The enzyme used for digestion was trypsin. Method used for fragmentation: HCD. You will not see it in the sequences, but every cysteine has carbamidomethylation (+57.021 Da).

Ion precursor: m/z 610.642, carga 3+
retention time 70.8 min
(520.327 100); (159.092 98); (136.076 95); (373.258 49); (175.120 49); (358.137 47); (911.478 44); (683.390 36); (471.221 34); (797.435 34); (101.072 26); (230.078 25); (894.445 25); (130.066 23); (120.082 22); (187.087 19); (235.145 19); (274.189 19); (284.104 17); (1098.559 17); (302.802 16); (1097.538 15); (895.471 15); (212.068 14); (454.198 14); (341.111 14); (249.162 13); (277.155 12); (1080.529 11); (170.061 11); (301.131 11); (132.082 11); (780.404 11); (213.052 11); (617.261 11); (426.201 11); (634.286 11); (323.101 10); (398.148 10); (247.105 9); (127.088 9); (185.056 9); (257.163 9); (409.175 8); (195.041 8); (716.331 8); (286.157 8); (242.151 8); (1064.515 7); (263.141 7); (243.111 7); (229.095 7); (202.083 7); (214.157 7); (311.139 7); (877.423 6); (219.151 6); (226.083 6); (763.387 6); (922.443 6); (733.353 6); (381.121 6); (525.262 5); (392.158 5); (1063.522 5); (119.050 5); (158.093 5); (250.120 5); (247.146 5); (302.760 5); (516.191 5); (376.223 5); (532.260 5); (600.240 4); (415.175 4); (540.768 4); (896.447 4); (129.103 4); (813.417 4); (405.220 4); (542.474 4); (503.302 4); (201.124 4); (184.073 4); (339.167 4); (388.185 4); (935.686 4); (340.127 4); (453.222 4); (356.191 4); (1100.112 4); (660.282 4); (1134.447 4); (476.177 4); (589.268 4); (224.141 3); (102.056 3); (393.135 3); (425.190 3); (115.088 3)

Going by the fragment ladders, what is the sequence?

Precursor: m/z 610.642; charge: 3+; neutral mass: 1828.904 Da.

Starting from water plus a proton (19.018), the y series reads from the C-terminus:
y1 175.120: +156.102 = R
y2 274.189: +99.069 = V
y3 373.258: +99.069 = V
y4 520.327: +147.069 = F
y5 683.390: +163.063 = Y
y6 797.435: +114.045 = N
y7 911.478: +114.043 = N
Subtract the last y ion from the whole peptide (MH+): 918.43 = a gap that this step does not resolve

b series (read from the N-terminus; start 1.007, a proton):
b2 230.078: +229.071 = a gap that could be D + N
b3 358.137: +128.059 = Q
b4 471.221: +113.084 = L/I
b5 634.286: +163.065 = Y
b6 733.353: +99.067 = V

Between the cleavages of b 733.353 and y 911.478, by the precursor mass: 186.09 = W

Partial sequence: [229.071 Da]QLYVWNNYFVVR. L stands for leucine or isoleucine, which have the same mass.

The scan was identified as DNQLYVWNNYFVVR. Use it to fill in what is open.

DN accounts for the 229.071 gap (calc. 229.070).
Calculated mass 1828.890 Da; observed 1828.904 Da.

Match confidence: near certain, 99%
Fragment annotation: 175.12 y1 +R, 274.19 y2 +V, 373.26 y3 +V, 520.33 y4 +F, 683.39 y5 +Y, 797.44 y6 +N, 911.48 y7 +N, 230.08 b2 +DN, 358.14 b3 +Q, 471.22 b4 +L, 634.29 b5 +Y, 733.35 b6 +V, 158.09 y1-NH3, 257.16 y2-NH3, 503.30 y4-NH3, 780.40 y6-NH3, 894.45 y7-NH3, 1080.53 y8-NH3, 540.77 y8-NH3^2, 212.07 b2-H2O, 213.05 b2-NH3, 340.13 b3-H2O, 341.11 b3-NH3, 454.20 b4-NH3, 617.26 b5-NH3, 716.33 b6-NH3, 202.08 a2, 214.16 QL-CO internal, 219.15 FV-CO internal, 229.10 NN internal, 235.15 YV-CO internal, 242.15 QL internal, 243.11 NQ internal, 247.15 FV internal, 249.16 LY-CO internal, 263.14 YV internal, 277.16 LY internal, 286.16 VW internal, 301.13 WN internal, 311.14 YF internal, 376.22 LYV internal, 392.16 NNY internal, 415.18 WNN internal, 101.07 immonium Q, 120.08 immonium F, 136.08 immonium Y, 159.09 immonium W